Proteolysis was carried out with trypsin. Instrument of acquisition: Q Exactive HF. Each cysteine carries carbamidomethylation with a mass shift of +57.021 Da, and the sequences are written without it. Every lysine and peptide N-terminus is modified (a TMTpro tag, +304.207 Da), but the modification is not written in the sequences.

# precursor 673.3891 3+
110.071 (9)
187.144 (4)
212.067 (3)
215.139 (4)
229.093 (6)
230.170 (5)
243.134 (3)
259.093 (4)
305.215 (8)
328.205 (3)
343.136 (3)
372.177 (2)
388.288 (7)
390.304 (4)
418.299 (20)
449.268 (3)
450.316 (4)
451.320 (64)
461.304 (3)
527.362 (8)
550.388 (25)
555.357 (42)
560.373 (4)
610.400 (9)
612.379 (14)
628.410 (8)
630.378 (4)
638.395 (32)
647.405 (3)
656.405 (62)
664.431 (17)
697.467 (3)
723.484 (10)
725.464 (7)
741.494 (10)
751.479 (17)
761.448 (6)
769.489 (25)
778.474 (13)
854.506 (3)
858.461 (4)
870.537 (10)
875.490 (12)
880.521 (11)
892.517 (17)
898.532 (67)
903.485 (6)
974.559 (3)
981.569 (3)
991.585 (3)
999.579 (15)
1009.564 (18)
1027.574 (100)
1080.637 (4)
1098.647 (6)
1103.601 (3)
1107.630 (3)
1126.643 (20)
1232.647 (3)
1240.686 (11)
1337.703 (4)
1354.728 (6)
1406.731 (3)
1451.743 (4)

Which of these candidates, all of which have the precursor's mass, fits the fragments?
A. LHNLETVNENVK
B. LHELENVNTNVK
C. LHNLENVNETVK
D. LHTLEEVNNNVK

Choose D, LHTLEEVNNNVK. Counting the matched b and y ions gives 7 for A, 6 for B, 5 for C and 15 for D.

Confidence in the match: 0.99
Marked peaks: 451.320 is y1; 550.388 is y2; 664.431 is y3; 778.474 is y4; 892.517 is y5; 991.585 is y6; 418.299 is b1; 555.357 is b2; 656.405 is b3; 769.489 is b4; 898.532 is b5; 1027.574 is b6; 1126.643 is b7; 1240.686 is b8; 1354.728 is b9; 647.405 is y3-NH3; 761.448 is y4-NH3; 875.490 is y5-NH3; 974.559 is y6-NH3; 1103.601 is y7-NH3; 1232.647 is y8-NH3; 638.395 is b3-H2O; 751.479 is b4-H2O; 880.521 is b5-H2O; 1009.564 is b6-H2O; 1337.703 is b9-NH3; 1451.743 is b10-NH3; 390.304 is a1; 527.362 is a2; 628.410 is a3; 741.494 is a4; 870.537 is a5; 999.579 is a6; 1098.647 is a7; 187.144 is internal TL-CO; 215.139 is internal TL; 229.093 is internal NN; 243.134 is internal LE; 259.093 is internal EE; 343.136 is internal NNN; 372.177 is internal LEE; 110.071 is immonium H; 305.215 is whole tag